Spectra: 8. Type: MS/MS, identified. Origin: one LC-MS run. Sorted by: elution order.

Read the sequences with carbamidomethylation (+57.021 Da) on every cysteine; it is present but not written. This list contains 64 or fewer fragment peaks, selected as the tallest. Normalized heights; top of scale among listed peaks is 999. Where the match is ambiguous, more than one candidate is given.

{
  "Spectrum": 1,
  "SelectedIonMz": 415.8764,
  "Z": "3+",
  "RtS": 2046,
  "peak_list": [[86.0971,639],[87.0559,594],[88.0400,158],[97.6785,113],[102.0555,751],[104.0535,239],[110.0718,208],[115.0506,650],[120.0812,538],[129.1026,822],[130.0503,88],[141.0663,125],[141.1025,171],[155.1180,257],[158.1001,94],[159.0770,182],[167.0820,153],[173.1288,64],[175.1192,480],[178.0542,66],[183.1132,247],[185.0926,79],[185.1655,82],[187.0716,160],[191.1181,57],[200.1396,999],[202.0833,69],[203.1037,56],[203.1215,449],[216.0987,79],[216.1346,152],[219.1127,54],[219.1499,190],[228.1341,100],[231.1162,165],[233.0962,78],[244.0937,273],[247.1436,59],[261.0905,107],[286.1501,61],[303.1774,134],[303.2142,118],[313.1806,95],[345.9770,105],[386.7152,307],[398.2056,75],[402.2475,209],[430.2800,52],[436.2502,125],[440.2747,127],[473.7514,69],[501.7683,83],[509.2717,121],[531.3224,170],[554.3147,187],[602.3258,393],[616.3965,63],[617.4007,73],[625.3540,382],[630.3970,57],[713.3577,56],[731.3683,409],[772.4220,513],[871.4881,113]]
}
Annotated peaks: {"175.1192": "y1", "303.2142": "y2", "440.2747": "y3", "554.3147": "y4", "625.3540": "y5", "313.1806": "y5++", "772.4220": "y6", "386.7152": "y6++", "871.4881": "y7", "436.2502": "y7++", "501.7683": "y8++", "115.0506": "b2", "244.0937": "b3", "87.0559": "a2", "216.0987": "a3", "102.0555": "imm E", "104.0535": "imm M", "110.0718": "imm H", "120.0812": "imm F"}
Proposed sequence: GGEMVFANHKR
Match confidence: very high

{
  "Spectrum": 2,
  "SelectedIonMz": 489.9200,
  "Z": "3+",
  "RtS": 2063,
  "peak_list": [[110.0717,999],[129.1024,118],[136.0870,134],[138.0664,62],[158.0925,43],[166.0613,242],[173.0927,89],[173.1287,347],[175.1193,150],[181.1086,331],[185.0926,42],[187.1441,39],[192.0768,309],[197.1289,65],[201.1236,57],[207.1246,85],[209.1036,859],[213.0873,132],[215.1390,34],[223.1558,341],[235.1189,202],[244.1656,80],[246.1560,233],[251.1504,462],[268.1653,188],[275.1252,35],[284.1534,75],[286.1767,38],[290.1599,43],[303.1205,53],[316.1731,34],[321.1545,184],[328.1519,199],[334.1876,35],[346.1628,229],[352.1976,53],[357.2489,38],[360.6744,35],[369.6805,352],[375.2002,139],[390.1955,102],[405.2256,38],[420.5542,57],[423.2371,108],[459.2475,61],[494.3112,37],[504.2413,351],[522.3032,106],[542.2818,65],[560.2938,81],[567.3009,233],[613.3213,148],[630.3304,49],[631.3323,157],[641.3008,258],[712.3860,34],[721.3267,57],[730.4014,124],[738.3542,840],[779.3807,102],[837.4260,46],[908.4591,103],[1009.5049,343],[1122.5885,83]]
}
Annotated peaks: {"175.1193": "y1", "246.1560": "y2", "375.2002": "y3", "504.2413": "y4", "641.3008": "y5", "321.1545": "y5++", "738.3542": "y6", "369.6805": "y6++", "837.4260": "y7", "908.4591": "y8", "1009.5049": "y9", "1122.5885": "y10", "630.3304": "y11++", "420.5542": "y11+++", "209.1036": "b2", "346.1628": "b3", "459.2475": "b4", "560.2938": "b5", "631.3323": "b6", "316.1731": "b6++", "730.4014": "b7", "158.0925": "y1-NH3", "721.3267": "y6-NH3", "360.6744": "y6-H2O++", "328.1519": "b3-H2O", "542.2818": "b5-H2O", "613.3213": "b6-H2O", "712.3860": "b7-H2O", "405.2256": "b8-H2O++", "181.1086": "a2", "173.0927": "TA internal", "187.1441": "LT-CO internal", "197.1289": "VP internal", "207.1246": "PH-CO internal", "215.1390": "LT internal", "223.1558": "HL-CO internal", "235.1189": "PH internal", "251.1504": "HL internal", "268.1653": "AVP internal", "275.1252": "HH internal", "286.1767": "LTA internal", "334.1876": "VPH internal", "352.1976": "HLT internal", "423.2371": "HLTA internal", "110.0717": "imm H"}
Proposed sequence: AHHLTAVPHEEAR
Match confidence: very high

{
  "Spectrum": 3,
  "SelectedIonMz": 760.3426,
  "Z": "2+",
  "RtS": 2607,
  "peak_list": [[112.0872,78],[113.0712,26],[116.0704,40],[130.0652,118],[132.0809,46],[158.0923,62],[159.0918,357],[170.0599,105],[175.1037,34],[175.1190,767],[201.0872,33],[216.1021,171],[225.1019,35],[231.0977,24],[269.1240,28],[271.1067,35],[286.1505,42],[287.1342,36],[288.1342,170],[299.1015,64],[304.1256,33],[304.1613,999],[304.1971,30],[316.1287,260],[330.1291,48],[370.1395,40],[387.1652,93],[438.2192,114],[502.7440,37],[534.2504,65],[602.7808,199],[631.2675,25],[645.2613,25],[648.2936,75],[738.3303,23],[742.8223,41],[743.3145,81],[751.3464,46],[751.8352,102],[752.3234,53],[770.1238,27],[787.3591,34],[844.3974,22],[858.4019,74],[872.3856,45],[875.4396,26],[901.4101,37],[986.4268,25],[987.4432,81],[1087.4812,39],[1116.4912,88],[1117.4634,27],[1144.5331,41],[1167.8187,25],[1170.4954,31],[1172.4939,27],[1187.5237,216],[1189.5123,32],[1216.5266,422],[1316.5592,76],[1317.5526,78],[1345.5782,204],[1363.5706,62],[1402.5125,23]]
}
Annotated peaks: {"175.1190": "y1", "304.1613": "y2", "534.2504": "y4", "648.2936": "y5", "875.4396": "y7", "438.2192": "y7++", "502.7440": "y8++", "602.7808": "y10++", "316.1287": "b2", "387.1652": "b3", "872.3856": "b7", "986.4268": "b8", "1087.4812": "b9", "1216.5266": "b10", "1345.5782": "b11", "158.0923": "y1-NH3", "286.1505": "y2-H2O", "287.1342": "y2-NH3", "631.2675": "y5-NH3", "787.3591": "y6-NH3", "858.4019": "y7-NH3", "987.4432": "y8-NH3", "1116.4912": "y9-NH3", "1187.5237": "y10-NH3", "1316.5592": "y11-NH3", "288.1342": "a2", "844.3974": "a7", "751.8352": "parent-NH3++", "201.0872": "EA internal", "231.0977": "TE internal", "330.1291": "EAE internal", "112.0872": "imm R-NH3", "159.0918": "imm W", "1317.5526": "y11-NH3 iso1"}
Proposed sequence: WEAEEARNTEER
Match confidence: very high

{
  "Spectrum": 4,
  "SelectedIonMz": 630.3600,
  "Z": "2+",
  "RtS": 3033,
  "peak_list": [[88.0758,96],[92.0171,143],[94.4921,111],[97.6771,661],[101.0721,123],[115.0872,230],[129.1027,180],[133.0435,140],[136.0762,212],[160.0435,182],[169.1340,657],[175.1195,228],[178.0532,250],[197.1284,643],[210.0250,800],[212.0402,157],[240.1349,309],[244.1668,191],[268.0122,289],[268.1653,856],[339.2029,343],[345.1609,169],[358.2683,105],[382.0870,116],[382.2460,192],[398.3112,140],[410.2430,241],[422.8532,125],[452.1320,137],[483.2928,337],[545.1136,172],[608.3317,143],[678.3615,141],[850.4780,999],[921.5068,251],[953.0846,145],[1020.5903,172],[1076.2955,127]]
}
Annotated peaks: {"244.1668": "y2", "483.2928": "y5", "850.4780": "y9", "921.5068": "y10", "1020.5903": "y11", "240.1349": "b3", "339.2029": "b4", "410.2430": "b5", "129.1027": "y1-H2O", "608.3317": "y7-NH3", "115.0872": "a2", "382.2460": "a5", "268.1653": "APV internal", "101.0721": "imm Q"}
Proposed sequence: AAPVAPQAAPAAPK
Match confidence: high

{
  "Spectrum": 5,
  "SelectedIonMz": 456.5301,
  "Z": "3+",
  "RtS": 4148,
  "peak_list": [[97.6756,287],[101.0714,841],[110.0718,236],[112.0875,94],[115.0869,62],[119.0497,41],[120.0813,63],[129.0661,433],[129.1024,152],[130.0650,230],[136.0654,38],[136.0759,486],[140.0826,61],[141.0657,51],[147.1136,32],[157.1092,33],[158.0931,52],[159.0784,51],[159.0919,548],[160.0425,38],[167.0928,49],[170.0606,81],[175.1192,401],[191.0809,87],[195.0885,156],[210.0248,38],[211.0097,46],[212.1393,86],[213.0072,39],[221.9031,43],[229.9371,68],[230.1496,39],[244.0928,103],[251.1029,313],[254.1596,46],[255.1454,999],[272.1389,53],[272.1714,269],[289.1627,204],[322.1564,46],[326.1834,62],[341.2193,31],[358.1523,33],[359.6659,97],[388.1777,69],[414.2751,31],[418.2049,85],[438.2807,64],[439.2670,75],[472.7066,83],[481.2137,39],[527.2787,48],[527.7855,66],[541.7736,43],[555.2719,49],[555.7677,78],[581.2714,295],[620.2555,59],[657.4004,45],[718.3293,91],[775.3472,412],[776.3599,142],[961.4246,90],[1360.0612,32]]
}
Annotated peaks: {"175.1192": "y1", "289.1627": "y2", "418.2049": "y3", "581.2714": "y4", "718.3293": "y5", "359.6659": "y5++", "775.3472": "y6", "388.1777": "y6++", "961.4246": "y7", "481.2137": "y7++", "620.2555": "y9++", "129.0661": "b2", "244.0928": "b3", "157.1092": "y1-H2O", "158.0931": "y1-NH3", "272.1389": "y2-NH3", "472.7066": "y7-NH3++", "101.0714": "a2", "167.0928": "GH-CO internal", "195.0885": "GH internal", "358.1523": "GHY internal", "110.0718": "imm H", "112.0875": "imm R-NH3", "136.0759": "imm Y", "159.0919": "imm W"}
Proposed sequence: GADYWGHYENR
Match confidence: very high

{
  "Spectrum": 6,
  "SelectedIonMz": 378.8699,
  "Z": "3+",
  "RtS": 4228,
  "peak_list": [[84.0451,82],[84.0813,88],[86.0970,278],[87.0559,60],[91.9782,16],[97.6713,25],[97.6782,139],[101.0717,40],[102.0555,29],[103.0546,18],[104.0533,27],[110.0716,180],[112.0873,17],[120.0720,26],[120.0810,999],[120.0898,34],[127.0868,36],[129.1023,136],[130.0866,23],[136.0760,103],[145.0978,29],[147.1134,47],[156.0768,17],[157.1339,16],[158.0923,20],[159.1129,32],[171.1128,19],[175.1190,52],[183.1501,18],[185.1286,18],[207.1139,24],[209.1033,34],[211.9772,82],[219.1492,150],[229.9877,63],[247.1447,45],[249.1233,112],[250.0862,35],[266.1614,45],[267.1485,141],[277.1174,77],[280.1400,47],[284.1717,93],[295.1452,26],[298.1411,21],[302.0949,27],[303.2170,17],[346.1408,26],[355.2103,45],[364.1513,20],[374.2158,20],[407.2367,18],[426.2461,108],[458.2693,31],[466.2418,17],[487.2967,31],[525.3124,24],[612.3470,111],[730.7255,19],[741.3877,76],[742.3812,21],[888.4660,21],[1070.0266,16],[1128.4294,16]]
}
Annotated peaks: {"147.1134": "y1", "284.1717": "y2", "355.2103": "y3", "426.2461": "y4", "525.3124": "y5", "612.3470": "y6", "741.3877": "y7", "888.4660": "y8", "247.1447": "b2", "129.1023": "y1-H2O", "130.0866": "y1-NH3", "266.1614": "y2-H2O", "267.1485": "y2-NH3", "219.1492": "a2", "171.1128": "VA internal", "209.1033": "AH internal", "249.1233": "FE-CO internal", "277.1174": "FE internal", "280.1400": "AAH internal", "295.1452": "FF internal", "346.1408": "FES-H2O internal", "364.1513": "FES internal", "84.0451": "imm E-H2O", "84.0813": "imm K-NH3", "102.0555": "imm E", "110.0716": "imm H", "120.0810": "imm F"}
Proposed sequence: VFFESVAAHK
Match confidence: very high

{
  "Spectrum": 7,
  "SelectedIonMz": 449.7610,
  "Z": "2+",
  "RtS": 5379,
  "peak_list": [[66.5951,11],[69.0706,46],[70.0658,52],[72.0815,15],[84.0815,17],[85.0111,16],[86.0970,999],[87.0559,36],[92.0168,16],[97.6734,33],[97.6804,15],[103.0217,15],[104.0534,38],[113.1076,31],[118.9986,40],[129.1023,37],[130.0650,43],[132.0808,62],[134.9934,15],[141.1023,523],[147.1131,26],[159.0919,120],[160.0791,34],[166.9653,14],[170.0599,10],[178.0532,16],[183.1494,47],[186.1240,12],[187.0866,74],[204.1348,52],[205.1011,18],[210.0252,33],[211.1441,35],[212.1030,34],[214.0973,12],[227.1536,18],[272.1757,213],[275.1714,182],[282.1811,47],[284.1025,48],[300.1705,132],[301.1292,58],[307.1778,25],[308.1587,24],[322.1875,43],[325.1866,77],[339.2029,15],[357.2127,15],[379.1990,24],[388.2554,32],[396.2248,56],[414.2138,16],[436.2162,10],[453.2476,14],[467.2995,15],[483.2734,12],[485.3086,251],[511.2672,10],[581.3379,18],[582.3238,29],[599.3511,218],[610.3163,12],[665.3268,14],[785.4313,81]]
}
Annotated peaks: {"147.1131": "y1", "204.1348": "y2", "275.1714": "y3", "388.2554": "y4", "485.3086": "y5", "599.3511": "y6", "785.4313": "y7", "300.1705": "b2", "414.2138": "b3", "511.2672": "b4", "129.1023": "y1-H2O", "186.1240": "y2-H2O", "582.3238": "y6-NH3", "272.1757": "a2", "483.2734": "a4", "183.1494": "PI-CO internal", "211.1441": "PI internal", "212.1030": "NP internal", "282.1811": "PIA internal", "301.1292": "WN internal", "325.1866": "NPI internal", "339.2029": "PIAG internal", "396.2248": "NPIA internal", "70.0658": "imm P", "84.0815": "imm K-NH3", "86.0970": "imm L/I", "87.0559": "imm N", "159.0919": "imm W"}
Proposed sequence: IWNPIAGK
Match confidence: very high

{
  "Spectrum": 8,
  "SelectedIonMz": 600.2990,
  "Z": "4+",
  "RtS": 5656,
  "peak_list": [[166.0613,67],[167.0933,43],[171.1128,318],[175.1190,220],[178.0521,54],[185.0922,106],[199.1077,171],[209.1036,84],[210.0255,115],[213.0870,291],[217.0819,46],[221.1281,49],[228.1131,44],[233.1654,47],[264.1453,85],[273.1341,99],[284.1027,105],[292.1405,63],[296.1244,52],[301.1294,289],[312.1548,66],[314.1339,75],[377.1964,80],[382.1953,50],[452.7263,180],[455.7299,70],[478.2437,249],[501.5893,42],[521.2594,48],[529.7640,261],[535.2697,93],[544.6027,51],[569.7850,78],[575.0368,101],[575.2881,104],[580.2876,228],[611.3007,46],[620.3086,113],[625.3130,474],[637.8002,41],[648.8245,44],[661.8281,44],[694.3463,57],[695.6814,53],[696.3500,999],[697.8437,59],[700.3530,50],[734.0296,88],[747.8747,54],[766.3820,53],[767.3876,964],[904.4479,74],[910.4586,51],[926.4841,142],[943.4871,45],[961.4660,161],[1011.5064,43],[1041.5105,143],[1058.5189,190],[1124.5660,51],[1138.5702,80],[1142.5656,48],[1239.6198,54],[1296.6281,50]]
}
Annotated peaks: {"175.1190": "y1", "377.1964": "y3", "478.2437": "y4", "625.3130": "y5", "696.3500": "y6", "767.3876": "y7", "904.4479": "y8", "452.7263": "y8++", "961.4660": "y9", "1058.5189": "y10", "529.7640": "y10++", "580.2876": "y11++", "637.8002": "y12++", "694.3463": "y13++", "695.6814": "y19+++", "734.0296": "y20+++", "766.3820": "y21+++", "575.0368": "y21++++", "199.1077": "b2", "314.1339": "b3", "382.1953": "b7++", "1011.5064": "b9", "1239.6198": "b11", "620.3086": "b11++", "747.8747": "b14++", "544.6027": "b15+++", "296.1244": "b3-H2O", "611.3007": "b11-H2O++", "661.8281": "b12-H2O++", "171.1128": "a2", "185.0922": "PD-CO internal", "209.1036": "HA internal", "213.0870": "PD internal", "217.0819": "DT internal", "292.1405": "PGH internal", "575.2881": "y21++++ iso1"}
Proposed sequence: TPDGHRVTFIDTPGHAAFTAMR
Match confidence: very high

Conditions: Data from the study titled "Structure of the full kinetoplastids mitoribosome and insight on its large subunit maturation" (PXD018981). Species listed for the study: Leishmania tarentolae and Trypanosoma cruzi cruzi. The enzyme used for digestion was trypsin. Fragmentation by HCD; spectra measured on Q Exactive.